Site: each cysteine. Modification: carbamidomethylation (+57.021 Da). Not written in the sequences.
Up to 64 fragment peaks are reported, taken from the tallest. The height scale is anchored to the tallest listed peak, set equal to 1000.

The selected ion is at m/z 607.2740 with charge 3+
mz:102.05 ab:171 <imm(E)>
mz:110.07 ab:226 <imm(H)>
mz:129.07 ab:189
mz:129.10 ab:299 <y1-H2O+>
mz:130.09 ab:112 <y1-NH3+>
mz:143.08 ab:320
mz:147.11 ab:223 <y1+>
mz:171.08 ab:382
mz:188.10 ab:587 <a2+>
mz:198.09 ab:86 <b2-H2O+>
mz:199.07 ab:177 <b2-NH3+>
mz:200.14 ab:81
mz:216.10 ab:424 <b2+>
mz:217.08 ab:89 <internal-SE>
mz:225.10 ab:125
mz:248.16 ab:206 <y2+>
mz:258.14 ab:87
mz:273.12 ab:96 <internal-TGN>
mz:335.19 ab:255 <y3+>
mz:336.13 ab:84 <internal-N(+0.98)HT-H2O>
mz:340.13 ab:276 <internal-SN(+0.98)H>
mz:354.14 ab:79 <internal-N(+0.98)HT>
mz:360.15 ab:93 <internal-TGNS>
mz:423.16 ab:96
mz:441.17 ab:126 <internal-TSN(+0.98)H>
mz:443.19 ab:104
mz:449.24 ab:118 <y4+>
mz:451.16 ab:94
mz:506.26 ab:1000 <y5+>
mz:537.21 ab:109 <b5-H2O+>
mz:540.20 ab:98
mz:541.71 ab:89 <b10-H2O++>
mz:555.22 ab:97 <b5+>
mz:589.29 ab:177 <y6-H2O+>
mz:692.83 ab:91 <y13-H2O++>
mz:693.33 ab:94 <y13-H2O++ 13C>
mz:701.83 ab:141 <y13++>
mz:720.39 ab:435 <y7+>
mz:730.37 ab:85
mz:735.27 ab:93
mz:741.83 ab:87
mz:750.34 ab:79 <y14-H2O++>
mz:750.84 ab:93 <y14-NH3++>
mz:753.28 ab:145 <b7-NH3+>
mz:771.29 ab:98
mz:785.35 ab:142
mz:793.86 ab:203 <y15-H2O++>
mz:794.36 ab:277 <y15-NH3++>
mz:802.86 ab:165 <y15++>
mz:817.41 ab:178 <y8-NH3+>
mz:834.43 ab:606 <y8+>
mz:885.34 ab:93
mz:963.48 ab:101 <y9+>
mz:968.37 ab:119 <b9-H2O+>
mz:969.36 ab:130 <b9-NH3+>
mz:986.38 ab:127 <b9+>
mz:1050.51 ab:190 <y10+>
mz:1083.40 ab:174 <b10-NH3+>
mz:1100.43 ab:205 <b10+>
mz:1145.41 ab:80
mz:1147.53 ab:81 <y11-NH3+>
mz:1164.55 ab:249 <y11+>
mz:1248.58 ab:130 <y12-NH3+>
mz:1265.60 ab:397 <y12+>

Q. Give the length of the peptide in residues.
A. Residues: 17.

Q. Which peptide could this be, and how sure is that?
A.
#1 NTSN(+0.98)HTNSENLTGNSTK (98%)